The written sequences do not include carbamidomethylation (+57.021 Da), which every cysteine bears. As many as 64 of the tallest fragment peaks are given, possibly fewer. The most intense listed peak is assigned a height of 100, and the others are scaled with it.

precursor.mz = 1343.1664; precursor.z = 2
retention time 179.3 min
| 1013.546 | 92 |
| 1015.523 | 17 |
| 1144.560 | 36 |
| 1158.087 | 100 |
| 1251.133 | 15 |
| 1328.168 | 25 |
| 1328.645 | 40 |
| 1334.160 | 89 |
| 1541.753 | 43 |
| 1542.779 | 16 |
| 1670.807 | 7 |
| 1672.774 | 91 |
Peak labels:
mz,ion
1013.546,y9
1541.753,y14
1670.807,y15 +E
1158.087,y20²⁺
1015.523,b9
1144.560,b10 +E
1328.645,b12 +PS
1672.774,b15 +TQD
1334.160,precursor-H2O²⁺
Top candidate: SPADRFIVEEPSTQDAISWGPINR
Estimated probability: 0.90
Molecular formula: C118H181N33O39
Theoretical neutral mass: 2684.3194 Da
Precursor error: -0.4 ppm
Backbone bonds with an ion: 5 of 23
Protein's organism: Pseudomonas putida

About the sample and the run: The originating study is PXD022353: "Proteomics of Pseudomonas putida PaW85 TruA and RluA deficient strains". The sample derives from Pseudomonas putida KT2440. The sample: strain: PaW85 (KT2440 isogenic); material: whole cells; genotype: truA deletion; medium: M9 glucose + casamino acids; time: mid-log phase. The proteins were cleaved with trypsin. For these measurements the instrument was LTQ Orbitrap XL.